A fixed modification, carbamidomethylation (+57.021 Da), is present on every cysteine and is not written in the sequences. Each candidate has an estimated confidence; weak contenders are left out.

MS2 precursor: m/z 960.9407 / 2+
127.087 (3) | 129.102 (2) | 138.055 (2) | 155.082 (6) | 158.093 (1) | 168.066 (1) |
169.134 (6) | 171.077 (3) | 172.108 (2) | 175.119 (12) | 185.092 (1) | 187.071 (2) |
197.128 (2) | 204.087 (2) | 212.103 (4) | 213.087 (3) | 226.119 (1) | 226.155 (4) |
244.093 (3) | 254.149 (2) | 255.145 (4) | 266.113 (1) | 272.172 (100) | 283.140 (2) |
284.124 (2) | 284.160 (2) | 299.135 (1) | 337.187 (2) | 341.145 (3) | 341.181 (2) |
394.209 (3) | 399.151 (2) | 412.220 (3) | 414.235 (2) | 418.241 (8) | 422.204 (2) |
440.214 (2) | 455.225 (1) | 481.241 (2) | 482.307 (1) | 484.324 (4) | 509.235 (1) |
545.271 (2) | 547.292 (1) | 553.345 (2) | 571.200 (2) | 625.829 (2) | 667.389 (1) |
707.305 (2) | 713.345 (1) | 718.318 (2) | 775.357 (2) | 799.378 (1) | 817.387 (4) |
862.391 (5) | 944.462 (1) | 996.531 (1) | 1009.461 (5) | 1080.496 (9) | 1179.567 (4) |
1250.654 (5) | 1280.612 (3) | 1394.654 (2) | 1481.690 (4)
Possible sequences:
  GEGPVSNTVAFSTESADPR (confidence 90%)
Modified residues: none
Molecular formula: C80H125N23O32
Precursor mass error: -10.0 ppm
Intensity explained: 73%
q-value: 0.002
Species: Homo sapiens
Precursor neutral mass: 1919.867 Da
Peptide ends: one end was not made by the enzyme
Stretches of unproven order: G1-E2, T13-E14, S15-D17
Assignments: int GP-CO 127.087, int GP 155.082, y1-NH3 158.093, int PV-CO 169.134, y1 175.119, int DP-CO 185.092, b2 187.071, int PV 197.128, int DP 213.087, b3 244.093, int GPV 254.149, y2-NH3 255.145, int EGP-H2O 266.113, y2 272.172, int EGP 284.124, int PVS 284.160, b4 341.145, int GPVS 341.181, a5 412.220, b5-H2O 422.204, b5 440.214, b6-H2O 509.235, y5 545.271, y7 775.357, y8 862.391, y9 1009.461, y10 1080.496, y11 1179.567, y12 1280.612, y13 1394.654, y14 1481.690

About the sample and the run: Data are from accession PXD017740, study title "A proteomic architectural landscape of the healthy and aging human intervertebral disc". This one is from Homo sapiens. The sample: material: intervertebral disc; extract: 4M guanidine hydrochloride extract, tryptic peptides; fraction: high pH reversed-phase fraction 2. The protease used was trypsin. Mass spectrometer: Orbitrap Fusion Lumos. Fragmentation method: HCD.